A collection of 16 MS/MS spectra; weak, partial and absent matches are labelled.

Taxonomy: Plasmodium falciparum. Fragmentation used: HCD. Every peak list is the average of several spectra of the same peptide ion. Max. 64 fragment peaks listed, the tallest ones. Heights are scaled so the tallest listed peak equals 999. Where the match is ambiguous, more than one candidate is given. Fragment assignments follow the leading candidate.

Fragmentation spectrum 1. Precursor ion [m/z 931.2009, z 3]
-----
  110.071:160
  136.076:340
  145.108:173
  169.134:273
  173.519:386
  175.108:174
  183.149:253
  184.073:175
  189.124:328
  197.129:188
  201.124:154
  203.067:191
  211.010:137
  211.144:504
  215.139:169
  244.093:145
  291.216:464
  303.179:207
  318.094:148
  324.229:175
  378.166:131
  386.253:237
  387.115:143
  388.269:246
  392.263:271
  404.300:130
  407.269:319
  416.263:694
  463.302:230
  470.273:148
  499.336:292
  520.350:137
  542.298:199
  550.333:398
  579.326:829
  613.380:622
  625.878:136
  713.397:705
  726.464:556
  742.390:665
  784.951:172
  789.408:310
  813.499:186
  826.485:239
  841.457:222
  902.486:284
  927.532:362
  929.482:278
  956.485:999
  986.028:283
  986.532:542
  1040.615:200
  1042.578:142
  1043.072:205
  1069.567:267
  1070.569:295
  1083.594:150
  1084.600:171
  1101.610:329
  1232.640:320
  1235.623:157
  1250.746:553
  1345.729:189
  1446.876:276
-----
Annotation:
  136.08 imm. Y
  145.11 intact tag
  291.22 y1
  324.23 int PLL
  386.25 b3
  392.26 y2
  407.27 int LPVP
  463.30 y3
  499.34 b4
  520.35 int PVPLL
  550.33 y4
  613.38 b5
  625.88 y10++
  713.40 y5
  726.46 b6
  813.50 b7
  826.49 y6
  927.53 y7
  1040.62 y8
  1083.59 b11-H2O
  1084.60 b11-H2O M+1
  1101.61 b11
  1232.64 b12
  1250.75 y10
  1345.73 b13
  1446.88 y12
Candidate: [iTRAQ4plex]-GAILNISSGSGMLPVPLLTIYSATK[iTRAQ4plex]
Confidence: 0.99
Share of listed intensity explained: 42%

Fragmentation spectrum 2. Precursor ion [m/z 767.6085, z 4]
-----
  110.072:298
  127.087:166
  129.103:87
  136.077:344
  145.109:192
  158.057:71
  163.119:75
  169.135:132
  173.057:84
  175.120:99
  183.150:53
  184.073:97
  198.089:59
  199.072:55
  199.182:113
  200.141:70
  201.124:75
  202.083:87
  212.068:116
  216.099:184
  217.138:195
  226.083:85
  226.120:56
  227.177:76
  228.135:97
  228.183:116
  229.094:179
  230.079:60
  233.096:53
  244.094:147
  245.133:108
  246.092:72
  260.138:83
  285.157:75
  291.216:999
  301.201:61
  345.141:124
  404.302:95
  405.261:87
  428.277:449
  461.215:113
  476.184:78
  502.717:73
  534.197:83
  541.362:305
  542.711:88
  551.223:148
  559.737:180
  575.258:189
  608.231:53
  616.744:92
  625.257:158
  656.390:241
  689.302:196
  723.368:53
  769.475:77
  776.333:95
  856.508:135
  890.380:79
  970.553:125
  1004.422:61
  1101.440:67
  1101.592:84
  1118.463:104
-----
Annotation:
  110.07 imm. H
  145.11 intact tag
  184.07 int SN-H2O
  198.09 int TN-H2O
  199.18 int II-CO
  201.12 int SI
  202.08 int SN
  216.10 int TN
  217.14 int MI-CO
  226.08 int NE-H2O
  227.18 int II
  229.09 int NN
  244.09 int NE
  245.13 int MI
  246.09 int NM
  260.14 b1
  291.22 y1
  345.14 int TNE
  428.28 y2
  461.22 b3
  476.18 int TNEM
  541.36 y3
  575.26 b4
  656.39 y4
  689.30 b5
  723.37 y11++
  769.48 y5
  776.33 b6
  856.51 y6
  890.38 b7
  970.55 y7
  1004.42 b8
  1101.44 b9-NH3
  1101.59 y8
  1118.46 b9
Candidate: [iTRAQ4plex]-DSNNNSNNNMIIM[Oxidation]TNEMNSIDLHK[iTRAQ4plex]
Confidence: 0.80
Runners-up: [iTRAQ4plex]-DSNNNSNNNM[Oxidation]IIMTNEMNSIDLHK[iTRAQ4plex] - 0.15
Localization is not certain.

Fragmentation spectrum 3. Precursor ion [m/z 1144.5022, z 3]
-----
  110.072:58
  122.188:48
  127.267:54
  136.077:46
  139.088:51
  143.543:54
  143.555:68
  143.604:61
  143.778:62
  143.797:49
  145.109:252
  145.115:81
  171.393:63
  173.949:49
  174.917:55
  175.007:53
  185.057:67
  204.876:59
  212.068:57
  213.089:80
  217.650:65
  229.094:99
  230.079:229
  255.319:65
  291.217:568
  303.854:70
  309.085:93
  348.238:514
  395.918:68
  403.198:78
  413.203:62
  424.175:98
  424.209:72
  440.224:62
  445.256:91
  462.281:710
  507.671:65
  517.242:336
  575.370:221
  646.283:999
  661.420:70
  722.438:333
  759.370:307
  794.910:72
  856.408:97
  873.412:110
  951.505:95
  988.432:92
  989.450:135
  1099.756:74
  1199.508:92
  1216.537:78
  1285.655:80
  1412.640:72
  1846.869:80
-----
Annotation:
  136.08 imm. Y
  145.11 intact tag
  229.09 int NN
  230.08 int ND
  291.22 y1
  348.24 y2
  403.20 b2
  445.26 y3-NH3
  462.28 y3
  517.24 b3
  575.37 y4
  646.28 b4
  722.44 y5
  759.37 b5
  873.41 b6
  951.51 y7
  988.43 b7
  1199.51 b9-NH3
  1216.54 b9
  1285.66 y10
  1412.64 b11-NH3
Candidate: [iTRAQ4plex]-EENELNDNNVNDENNNMNGYNDFINGK[iTRAQ4plex]
Confidence: 0.99
Share of listed intensity explained: 70%

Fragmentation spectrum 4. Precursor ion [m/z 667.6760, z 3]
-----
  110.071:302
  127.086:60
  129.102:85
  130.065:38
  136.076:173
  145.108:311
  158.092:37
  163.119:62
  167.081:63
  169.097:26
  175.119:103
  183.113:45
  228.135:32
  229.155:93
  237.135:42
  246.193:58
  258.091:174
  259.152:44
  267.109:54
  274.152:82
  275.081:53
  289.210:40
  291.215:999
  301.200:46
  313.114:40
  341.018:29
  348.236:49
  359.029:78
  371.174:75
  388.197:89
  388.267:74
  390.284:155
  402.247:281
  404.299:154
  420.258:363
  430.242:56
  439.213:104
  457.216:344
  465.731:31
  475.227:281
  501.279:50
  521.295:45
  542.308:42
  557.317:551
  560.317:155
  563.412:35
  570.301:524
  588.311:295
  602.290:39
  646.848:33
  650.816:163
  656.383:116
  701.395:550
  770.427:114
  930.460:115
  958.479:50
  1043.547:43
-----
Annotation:
  110.07 imm. H
  145.11 intact tag
  237.14 int VH
  258.09 int PC[Carbamidomethyl]
  267.11 int HE
  274.15 b1
  275.08 int C[Carbamidomethyl]N
  291.22 y1
  371.17 int LPC[Carbamidomethyl]
  388.20 b2
  402.25 y2-H2O
  420.26 y2
  457.22 b3-H2O
  465.73 y6++
  475.23 b3
  557.32 y3
  560.32 a4
  570.30 b4-H2O
  588.31 b4
  602.29 y8++
  650.82 y9++
  656.38 y4
  701.40 b5
  770.43 y5
  930.46 y6
  958.48 b7
  1043.55 y7
Candidate: [iTRAQ4plex]-ENSILPC[Carbamidomethyl]LC[Carbamidomethyl]NVHEK[iTRAQ4plex]
Confidence: 0.99
Share of listed intensity explained: 76%

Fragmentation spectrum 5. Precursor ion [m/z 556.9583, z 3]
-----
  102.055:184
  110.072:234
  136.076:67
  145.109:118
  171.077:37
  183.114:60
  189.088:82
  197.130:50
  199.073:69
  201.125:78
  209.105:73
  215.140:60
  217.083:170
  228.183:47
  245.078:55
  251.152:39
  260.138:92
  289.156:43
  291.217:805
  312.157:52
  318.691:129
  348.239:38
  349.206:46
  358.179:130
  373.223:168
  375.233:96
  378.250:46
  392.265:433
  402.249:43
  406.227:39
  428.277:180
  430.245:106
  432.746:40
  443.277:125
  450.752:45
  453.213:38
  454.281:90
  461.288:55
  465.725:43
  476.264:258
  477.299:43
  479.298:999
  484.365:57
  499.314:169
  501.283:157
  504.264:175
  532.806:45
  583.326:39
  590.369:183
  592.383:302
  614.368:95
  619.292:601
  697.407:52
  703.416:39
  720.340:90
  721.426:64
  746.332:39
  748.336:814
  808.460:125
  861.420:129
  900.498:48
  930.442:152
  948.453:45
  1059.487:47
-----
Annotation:
  102.06 imm. E
  145.11 intact tag
  171.08 int ST-H2O
  183.11 int IS-H2O
  189.09 int ST
  199.07 int SE-H2O
  201.13 int IS
  217.08 int SE
  245.08 int DE
  260.14 b1
  291.22 y1
  373.22 b2
  392.27 y2
  461.29 y3-H2O
  476.26 a3
  479.30 y3
  504.26 b3
  592.38 y4
  619.29 b4
  703.42 y5-H2O
  720.34 a5
  721.43 y5
  748.34 b5
  808.46 y6
  861.42 b6
  930.44 b7-H2O
  948.45 b7
  1059.49 b8-H2O
Candidate: [iTRAQ4plex]-DLMDEISEISTK[iTRAQ4plex]
Confidence: 0.99
Share of listed intensity explained: 69%

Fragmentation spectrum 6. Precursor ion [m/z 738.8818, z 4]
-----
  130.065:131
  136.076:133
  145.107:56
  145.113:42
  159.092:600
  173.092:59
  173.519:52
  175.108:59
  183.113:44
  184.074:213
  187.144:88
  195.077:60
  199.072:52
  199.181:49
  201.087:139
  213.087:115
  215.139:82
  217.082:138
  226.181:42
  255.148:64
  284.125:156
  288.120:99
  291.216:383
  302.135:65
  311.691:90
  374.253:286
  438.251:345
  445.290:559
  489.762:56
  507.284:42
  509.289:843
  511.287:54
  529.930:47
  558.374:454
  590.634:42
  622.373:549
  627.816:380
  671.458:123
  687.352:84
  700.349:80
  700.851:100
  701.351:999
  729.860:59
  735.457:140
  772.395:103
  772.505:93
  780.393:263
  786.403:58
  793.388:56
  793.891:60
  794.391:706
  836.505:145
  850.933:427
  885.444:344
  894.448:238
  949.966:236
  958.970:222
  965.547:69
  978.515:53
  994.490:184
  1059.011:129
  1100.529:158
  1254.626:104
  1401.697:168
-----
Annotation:
  145.11 intact tag
  159.09 imm. W
  173.09 int EA-CO
  187.14 int TL-CO
  199.07 int SE-H2O
  201.09 int EA
  215.14 int TL
  217.08 int SE
  255.15 y3++
  284.13 int AET-H2O
  288.12 int SEA
  291.22 y1
  302.14 int AET
  311.69 y4++
  374.25 y2-CH4SO
  438.25 y2
  445.29 y3-CH4SO
  489.76 b7++
  509.29 y3
  558.37 y4-CH4SO
  622.37 y4
  627.82 b9++
  671.46 y5-CH4SO
  701.35 b10++
  735.46 y5
  772.51 y6-CH4SO
  794.39 b11++
  836.51 y6
  850.93 b12++
  885.44 b13-H2O++
  894.45 b13++
  949.97 b14-H2O++
  958.97 b14++
  965.55 y7
  978.52 b7
  994.49 b15++
  1059.01 b16++
  1100.53 b17-H2O++
  1254.63 b9
  1401.70 b10
Candidate: [iTRAQ4plex]-FNTSIRDFEFWLSEAETLLAM[Oxidation]K[iTRAQ4plex]
Confidence: 0.99
Share of listed intensity explained: 84%

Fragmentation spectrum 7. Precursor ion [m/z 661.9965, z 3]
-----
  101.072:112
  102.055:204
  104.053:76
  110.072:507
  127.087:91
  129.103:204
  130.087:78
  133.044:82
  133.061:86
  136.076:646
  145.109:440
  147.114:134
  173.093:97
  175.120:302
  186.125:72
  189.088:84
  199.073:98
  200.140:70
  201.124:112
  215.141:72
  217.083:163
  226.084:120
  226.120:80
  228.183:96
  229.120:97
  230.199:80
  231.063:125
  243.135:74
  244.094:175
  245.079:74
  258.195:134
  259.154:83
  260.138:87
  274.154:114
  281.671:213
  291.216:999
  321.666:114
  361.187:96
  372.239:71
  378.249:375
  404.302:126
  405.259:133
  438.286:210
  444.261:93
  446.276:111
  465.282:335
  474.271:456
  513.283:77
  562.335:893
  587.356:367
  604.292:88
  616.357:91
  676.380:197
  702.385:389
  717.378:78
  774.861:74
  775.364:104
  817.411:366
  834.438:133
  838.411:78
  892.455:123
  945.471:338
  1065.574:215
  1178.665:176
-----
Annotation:
  101.07 imm. Q
  102.06 imm. E
  145.11 intact tag
  189.09 int SE-CO
  199.07 int SE-H2O
  201.12 int SL
  217.08 int SE
  229.12 int LD
  231.06 int DD
  244.09 int DQ
  274.15 b1
  281.67 y4++
  291.22 y1
  361.19 b2
  378.25 y2
  446.28 a3
  465.28 y3
  474.27 b3
  562.34 y4
  587.36 b4
  676.38 y5
  702.39 b5
  817.41 b6
  892.46 y7
  945.47 b7
Candidate: [iTRAQ4plex]-ESLLDDQFSENPSSK[iTRAQ4plex]
Confidence: 0.99
Share of listed intensity explained: 57%

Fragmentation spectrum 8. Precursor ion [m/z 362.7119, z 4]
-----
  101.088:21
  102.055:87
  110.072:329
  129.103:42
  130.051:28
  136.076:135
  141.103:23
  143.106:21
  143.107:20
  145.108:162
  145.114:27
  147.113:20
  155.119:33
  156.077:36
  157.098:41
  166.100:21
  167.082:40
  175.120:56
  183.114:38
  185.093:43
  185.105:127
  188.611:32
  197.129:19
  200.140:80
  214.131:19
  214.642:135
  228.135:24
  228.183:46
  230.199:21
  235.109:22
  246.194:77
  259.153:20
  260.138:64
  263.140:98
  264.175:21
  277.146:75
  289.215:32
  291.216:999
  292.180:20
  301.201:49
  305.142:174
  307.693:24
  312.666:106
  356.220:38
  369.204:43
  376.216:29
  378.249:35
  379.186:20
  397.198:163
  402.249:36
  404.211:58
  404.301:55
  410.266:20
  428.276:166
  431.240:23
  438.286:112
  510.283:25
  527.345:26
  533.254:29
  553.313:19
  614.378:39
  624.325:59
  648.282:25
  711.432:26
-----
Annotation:
  110.07 imm. H
  145.11 intact tag
  157.10 int PS-CO
  167.08 int PS-H2O
  185.09 int PS
  200.14 int IN-CO
  214.64 y2++
  228.14 int IN
  260.14 b1
  264.18 y3++
  291.22 y1
  307.69 y4++
  312.67 b4++
  356.22 y5++
  379.19 b2-H2O
  397.20 b2
  410.27 y2-H2O
  428.28 y2
  510.28 b3
  527.35 y3
  614.38 y4
  624.33 b4
  711.43 y5
Candidate: [iTRAQ4plex]-DHINIPSVHK[iTRAQ4plex]
Confidence: 0.99
Share of listed intensity explained: 58%

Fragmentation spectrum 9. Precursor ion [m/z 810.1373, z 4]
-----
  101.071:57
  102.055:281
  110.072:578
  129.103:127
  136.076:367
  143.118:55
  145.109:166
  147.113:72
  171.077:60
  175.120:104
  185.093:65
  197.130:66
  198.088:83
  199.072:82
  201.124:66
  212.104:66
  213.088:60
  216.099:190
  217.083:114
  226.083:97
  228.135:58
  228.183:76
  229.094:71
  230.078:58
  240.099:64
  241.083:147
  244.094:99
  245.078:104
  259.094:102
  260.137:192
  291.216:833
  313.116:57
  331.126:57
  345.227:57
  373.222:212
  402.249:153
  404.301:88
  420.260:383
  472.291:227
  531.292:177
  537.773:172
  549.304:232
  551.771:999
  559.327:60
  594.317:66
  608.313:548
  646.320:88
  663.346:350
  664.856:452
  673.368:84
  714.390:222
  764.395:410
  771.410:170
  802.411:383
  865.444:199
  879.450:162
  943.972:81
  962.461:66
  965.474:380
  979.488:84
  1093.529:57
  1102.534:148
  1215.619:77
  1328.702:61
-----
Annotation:
  102.06 imm. E
  110.07 imm. H
  136.08 imm. Y
  145.11 intact tag
  198.09 int NT-H2O
  199.07 int TD-H2O
  216.10 int NT
  217.08 int TD
  226.08 int NE-H2O
  229.09 int NN
  241.08 int EE-H2O
  244.09 int NE
  245.08 int DE
  259.09 int EE
  260.14 b1
  291.22 y1
  313.12 int SNE-H2O
  331.13 int SNE
  345.23 a2
  373.22 b2
  402.25 y2-H2O
  420.26 y2
  472.29 b3
  531.29 y3-H2O
  549.30 y3
  551.77 b8++
  559.33 b4
  608.31 b9++
  646.32 y4-NH3
  663.35 y4
  664.86 b10++
  673.37 b5
  714.39 b11++
  764.40 y5
  771.41 b12++
  802.41 b6
  865.44 y6
  879.45 b14++
  943.97 b15++
  962.46 y7-NH3
  965.47 b7
  979.49 y7
  1093.53 y8
  1102.53 b8
  1215.62 b9
  1328.70 b10
Candidate: [iTRAQ4plex]-DIVSNEYHILVNTDEEENNTTNEEK[iTRAQ4plex]
Confidence: 0.99
Share of listed intensity explained: 88%

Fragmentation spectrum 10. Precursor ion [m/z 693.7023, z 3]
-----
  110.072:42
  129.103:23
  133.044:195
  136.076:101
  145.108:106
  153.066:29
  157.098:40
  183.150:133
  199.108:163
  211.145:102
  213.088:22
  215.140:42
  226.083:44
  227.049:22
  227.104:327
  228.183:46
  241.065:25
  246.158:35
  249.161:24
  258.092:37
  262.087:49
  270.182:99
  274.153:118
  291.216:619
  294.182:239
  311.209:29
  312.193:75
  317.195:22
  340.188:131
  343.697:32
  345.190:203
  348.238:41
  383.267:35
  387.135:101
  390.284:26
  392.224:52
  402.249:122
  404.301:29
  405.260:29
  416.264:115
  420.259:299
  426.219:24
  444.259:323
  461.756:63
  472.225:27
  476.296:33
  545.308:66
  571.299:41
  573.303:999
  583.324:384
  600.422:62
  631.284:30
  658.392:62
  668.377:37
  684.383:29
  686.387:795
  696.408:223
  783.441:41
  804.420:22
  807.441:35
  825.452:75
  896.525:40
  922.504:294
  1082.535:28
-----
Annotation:
  133.04 imm. C(cam)
  136.08 imm. Y
  145.11 intact tag
  183.15 int LP-CO
  199.11 int PE-CO
  211.15 int LP
  215.14 int LT
  227.10 int PE
  246.16 a1
  258.09 int C[Carbamidomethyl]P
  262.09 int TC[Carbamidomethyl]
  274.15 b1
  291.22 y1
  294.18 int PLT-H2O
  312.19 int PLT
  317.20 a2
  340.19 int ELP
  345.19 b2
  387.14 int C[Carbamidomethyl]PE
  402.25 y2-H2O
  416.26 a3
  420.26 y2
  444.26 b3
  461.76 y6++
  472.23 int PLTC[Carbamidomethyl]
  545.31 a4
  573.30 b4
  583.32 y3
  658.39 a5
  668.38 b5-H2O
  686.39 b5
  696.41 y4
  783.44 b6
  807.44 y5-H2O
  825.45 y5
  896.53 b7
  922.50 y6
  1082.54 y7
Candidate: [iTRAQ4plex]-EAVELPLTC[Carbamidomethyl]PELYEK[iTRAQ4plex]
Confidence: 0.99
Share of listed intensity explained: 88%

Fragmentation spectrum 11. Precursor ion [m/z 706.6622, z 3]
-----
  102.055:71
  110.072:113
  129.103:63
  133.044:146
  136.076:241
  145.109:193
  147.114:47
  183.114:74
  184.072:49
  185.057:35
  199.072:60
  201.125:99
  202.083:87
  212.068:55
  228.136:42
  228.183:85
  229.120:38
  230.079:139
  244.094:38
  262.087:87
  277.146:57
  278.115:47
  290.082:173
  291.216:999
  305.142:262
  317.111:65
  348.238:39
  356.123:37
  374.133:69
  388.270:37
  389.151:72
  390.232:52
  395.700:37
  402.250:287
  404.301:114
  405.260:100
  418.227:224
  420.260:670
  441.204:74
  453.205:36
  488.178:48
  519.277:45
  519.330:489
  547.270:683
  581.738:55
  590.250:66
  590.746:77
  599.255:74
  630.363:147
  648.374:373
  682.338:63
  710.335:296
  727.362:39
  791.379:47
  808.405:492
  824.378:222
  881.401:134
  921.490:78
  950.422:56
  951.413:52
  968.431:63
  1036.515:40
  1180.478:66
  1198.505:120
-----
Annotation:
  102.06 imm. E
  133.04 imm. C(cam)
  136.08 imm. Y
  145.11 intact tag
  184.07 int SN-H2O
  201.13 int DL-CO
  202.08 int SN
  229.12 int DL
  230.08 int ND
  262.09 int C[Carbamidomethyl]E-CO
  277.15 a1
  278.12 int YN
  290.08 int C[Carbamidomethyl]E
  291.22 y1
  305.14 b1
  317.11 int SND
  374.13 int GSND
  389.15 int DLC[Carbamidomethyl]
  390.23 a2
  395.70 y5-H2O++
  402.25 y2-H2O
  418.23 b2
  420.26 y2
  519.28 a3
  519.33 y3
  547.27 b3
  630.36 y4-H2O
  648.37 y4
  682.34 a4
  710.34 b4
  791.38 y5-NH3
  808.41 y5
  824.38 b5
  881.40 b6
  921.49 y6
  950.42 b7-H2O
  951.41 b7-NH3
  968.43 b7
  1036.52 y7
  1180.48 b9-NH3
Candidate: [iTRAQ4plex]-C[Carbamidomethyl]IEYNGSNDLC[Carbamidomethyl]EVEK[iTRAQ4plex]
Confidence: 0.99
Share of listed intensity explained: 83%

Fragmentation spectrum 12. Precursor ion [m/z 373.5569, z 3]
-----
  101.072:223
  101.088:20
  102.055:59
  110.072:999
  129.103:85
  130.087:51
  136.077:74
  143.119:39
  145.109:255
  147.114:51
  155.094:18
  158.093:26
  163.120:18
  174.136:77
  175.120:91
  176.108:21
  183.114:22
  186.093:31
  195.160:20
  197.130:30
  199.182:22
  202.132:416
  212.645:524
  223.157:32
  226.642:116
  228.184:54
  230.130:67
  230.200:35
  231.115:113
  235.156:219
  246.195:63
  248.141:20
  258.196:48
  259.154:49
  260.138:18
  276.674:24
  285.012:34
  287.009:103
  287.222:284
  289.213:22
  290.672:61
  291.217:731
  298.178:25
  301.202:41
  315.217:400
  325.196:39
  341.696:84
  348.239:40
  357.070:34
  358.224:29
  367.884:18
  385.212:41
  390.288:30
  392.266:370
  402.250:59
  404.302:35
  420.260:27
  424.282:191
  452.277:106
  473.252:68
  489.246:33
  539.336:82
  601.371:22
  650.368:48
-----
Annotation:
  101.07 imm. Q
  110.07 imm. H
  145.11 intact tag
  174.14 a1
  202.13 b1
  226.64 b3++
  287.22 a2
  290.67 b4++
  291.22 y1
  315.22 b2
  325.20 y4-H2O++
  367.88 parent-NH3+++
  392.27 y2
  424.28 a3
  452.28 b3
  539.34 y3
  650.37 y4-NH3
Candidate: [iTRAQ4plex]-GLHQFTK[iTRAQ4plex]
Confidence: 0.99
Share of listed intensity explained: 62%

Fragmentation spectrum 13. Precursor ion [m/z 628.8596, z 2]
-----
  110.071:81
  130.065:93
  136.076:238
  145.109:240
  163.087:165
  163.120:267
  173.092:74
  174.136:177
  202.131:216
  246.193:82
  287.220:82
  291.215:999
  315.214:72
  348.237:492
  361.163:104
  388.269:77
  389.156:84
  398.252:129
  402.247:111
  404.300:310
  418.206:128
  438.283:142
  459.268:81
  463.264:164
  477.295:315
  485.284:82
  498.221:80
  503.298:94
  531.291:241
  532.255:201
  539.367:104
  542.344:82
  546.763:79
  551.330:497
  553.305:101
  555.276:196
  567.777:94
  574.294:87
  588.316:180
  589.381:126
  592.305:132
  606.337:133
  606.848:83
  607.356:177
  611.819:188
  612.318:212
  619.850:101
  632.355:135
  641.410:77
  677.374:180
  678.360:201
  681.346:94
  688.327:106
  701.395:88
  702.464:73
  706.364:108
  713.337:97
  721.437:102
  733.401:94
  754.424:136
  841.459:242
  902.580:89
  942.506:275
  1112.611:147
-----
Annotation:
  145.11 intact tag
  174.14 a1
  202.13 b1
  287.22 a2
  315.21 b2
  388.27 a3
  398.25 b3-H2O
  485.28 b4-H2O
  503.30 b4
  607.36 y5
  619.85 parent-H2O++
  632.36 b5-H2O
  733.40 b6-H2O
  754.42 y6
  841.46 y7
  942.51 y8
Candidate: [iTRAQ4plex]-GITSFTLFAR
Confidence: 0.99
Share of listed intensity explained: 22%

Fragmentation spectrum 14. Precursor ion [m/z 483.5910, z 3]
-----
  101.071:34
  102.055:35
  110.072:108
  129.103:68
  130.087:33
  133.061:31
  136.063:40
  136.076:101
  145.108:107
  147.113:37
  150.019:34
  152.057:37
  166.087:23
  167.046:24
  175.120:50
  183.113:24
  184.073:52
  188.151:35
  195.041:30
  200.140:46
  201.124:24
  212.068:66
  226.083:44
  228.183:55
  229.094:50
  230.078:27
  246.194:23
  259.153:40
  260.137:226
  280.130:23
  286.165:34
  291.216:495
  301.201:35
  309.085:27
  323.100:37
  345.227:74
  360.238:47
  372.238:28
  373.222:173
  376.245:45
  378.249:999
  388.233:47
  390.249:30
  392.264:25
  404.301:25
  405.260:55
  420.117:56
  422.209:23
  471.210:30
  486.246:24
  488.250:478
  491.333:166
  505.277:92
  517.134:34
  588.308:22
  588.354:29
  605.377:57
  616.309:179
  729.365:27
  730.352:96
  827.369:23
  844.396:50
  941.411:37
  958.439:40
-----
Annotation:
  101.07 imm. Q
  145.11 intact tag
  183.11 int IS-H2O
  201.12 int IS
  229.09 int NN
  260.14 b1
  291.22 y1
  345.23 a2
  360.24 y2-H2O
  373.22 b2
  378.25 y2
  488.25 b3
  491.33 y3
  588.31 a4
  588.35 y4-NH3
  605.38 y4
  616.31 b4
  730.35 b5
  827.37 b6-NH3
  844.40 b6
  941.41 b7-NH3
  958.44 b7
Candidate: [iTRAQ4plex]-DIDQNNNISK[iTRAQ4plex]
Confidence: 0.99
Share of listed intensity explained: 66%

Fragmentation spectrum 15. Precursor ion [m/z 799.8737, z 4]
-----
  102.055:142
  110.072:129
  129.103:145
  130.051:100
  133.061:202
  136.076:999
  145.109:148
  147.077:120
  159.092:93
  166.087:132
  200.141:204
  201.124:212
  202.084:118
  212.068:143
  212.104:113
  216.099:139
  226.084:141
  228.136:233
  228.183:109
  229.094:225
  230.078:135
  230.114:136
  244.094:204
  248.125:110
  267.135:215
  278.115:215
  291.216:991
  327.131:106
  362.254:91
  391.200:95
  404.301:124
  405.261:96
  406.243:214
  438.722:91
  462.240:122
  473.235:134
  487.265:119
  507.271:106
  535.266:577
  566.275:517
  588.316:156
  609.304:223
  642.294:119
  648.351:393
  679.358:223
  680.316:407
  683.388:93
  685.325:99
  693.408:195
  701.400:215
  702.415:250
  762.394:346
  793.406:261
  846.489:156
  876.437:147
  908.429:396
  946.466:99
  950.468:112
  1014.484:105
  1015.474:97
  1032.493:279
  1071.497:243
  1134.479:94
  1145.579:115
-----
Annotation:
  102.06 imm. E
  136.08 imm. Y
  145.11 intact tag
  200.14 int IN-CO
  201.12 int SI
  202.08 int NS
  216.10 int NT
  226.08 int NE-H2O
  228.14 int IN
  229.09 int NN
  244.09 int NE
  278.12 int YN
  291.22 y1
  391.20 int IYN
  406.24 y2
  507.27 a3
  535.27 b3
  566.28 y3
  648.35 b4
  680.32 y4
  762.39 b5
  793.41 y5
  876.44 b6
  908.43 y6
  1032.49 b8-H2O
  1071.50 y7
  1145.58 b9-H2O
Candidate: [iTRAQ4plex]-ENFINNSSIYNINENNTYDLNC[Carbamidomethyl]DK[iTRAQ4plex]
Confidence: 0.90
Share of listed intensity explained: 62%

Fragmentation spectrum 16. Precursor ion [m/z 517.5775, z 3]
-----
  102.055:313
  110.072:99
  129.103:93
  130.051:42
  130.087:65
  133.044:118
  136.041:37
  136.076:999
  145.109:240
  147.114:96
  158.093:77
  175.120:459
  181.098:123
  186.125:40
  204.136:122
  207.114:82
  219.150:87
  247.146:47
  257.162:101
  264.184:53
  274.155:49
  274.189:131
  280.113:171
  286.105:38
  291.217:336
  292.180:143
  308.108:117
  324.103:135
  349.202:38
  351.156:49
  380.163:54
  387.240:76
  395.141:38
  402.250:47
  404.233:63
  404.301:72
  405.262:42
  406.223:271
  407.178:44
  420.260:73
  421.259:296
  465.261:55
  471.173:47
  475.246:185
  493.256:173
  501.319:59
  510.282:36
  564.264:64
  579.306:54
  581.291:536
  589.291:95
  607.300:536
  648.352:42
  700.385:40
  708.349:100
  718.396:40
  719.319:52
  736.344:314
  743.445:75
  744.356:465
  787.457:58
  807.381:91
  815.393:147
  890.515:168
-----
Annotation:
  102.06 imm. E
  133.04 imm. C(cam)
  136.08 imm. Y
  145.11 intact tag
  158.09 y1-NH3
  175.12 y1
  219.15 int FV-CO
  247.15 int FV
  257.16 y2-NH3
  264.18 a1
  274.19 y2
  280.11 int C[Carbamidomethyl]F-CO
  292.18 b1
  308.11 int C[Carbamidomethyl]F
  324.10 int YC[Carbamidomethyl]
  349.20 b2
  395.14 int AYC[Carbamidomethyl]
  404.23 y3-NH3
  406.22 b3
  407.18 int C[Carbamidomethyl]FV
  421.26 y3
  465.26 a4
  471.17 int YC[Carbamidomethyl]F
  475.25 b4-H2O
  493.26 b4
  564.26 y4-NH3
  579.31 a5
  581.29 y4
  589.29 b5-H2O
  607.30 b5
  708.35 a6
  719.32 b6-NH3
  736.34 b6
  744.36 y5
  807.38 b7
  815.39 y6
Candidate: [iTRAQ4plex]-FGGSNEAYC[Carbamidomethyl]FVR
Confidence: 0.99
Share of listed intensity explained: 76%